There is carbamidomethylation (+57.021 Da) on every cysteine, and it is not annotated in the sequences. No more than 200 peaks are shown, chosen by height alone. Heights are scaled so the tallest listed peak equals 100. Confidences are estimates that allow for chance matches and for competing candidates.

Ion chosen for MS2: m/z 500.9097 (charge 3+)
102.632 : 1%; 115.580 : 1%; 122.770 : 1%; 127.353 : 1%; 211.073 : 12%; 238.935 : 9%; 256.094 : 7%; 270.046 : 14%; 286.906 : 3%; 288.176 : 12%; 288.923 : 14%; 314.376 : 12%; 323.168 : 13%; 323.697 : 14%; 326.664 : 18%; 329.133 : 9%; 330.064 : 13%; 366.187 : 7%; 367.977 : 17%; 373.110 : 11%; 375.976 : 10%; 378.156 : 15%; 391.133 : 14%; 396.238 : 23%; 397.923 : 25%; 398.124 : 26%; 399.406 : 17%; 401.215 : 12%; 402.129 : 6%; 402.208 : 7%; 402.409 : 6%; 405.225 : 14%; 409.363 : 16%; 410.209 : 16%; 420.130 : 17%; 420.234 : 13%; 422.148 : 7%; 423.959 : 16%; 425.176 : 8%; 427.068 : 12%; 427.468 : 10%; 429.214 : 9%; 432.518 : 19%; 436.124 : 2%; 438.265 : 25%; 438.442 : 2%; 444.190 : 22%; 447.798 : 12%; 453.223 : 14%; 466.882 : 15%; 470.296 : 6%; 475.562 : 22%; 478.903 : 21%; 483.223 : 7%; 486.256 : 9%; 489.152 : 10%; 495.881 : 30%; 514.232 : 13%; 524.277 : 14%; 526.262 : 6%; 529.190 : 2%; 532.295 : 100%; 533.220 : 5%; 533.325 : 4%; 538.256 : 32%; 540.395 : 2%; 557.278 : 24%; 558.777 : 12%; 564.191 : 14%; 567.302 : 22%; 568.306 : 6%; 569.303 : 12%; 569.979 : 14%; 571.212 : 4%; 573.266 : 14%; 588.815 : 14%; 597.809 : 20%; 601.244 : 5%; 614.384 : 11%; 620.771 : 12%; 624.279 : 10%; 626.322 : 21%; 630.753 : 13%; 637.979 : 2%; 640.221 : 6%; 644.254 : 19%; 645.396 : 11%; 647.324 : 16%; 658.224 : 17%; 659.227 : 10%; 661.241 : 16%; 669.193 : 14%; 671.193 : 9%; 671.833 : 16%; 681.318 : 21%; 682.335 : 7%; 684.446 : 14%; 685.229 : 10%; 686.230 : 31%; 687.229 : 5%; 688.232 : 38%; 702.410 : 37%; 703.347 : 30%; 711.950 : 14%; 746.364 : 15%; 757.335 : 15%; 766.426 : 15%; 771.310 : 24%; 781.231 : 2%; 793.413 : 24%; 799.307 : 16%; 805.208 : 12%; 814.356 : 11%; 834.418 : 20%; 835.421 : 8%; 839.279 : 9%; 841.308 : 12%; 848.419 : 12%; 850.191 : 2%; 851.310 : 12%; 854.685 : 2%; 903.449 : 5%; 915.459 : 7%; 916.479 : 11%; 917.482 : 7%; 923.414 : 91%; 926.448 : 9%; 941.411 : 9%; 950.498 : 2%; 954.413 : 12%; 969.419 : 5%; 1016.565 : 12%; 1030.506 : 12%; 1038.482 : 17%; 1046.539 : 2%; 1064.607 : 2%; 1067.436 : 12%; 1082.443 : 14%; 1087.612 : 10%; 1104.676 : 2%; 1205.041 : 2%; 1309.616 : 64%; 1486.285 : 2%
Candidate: unknown

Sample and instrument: This sample is of Flavobacterium johnsoniae origin. The sample was digested using trypsin. The instrument was timsTOF Pro.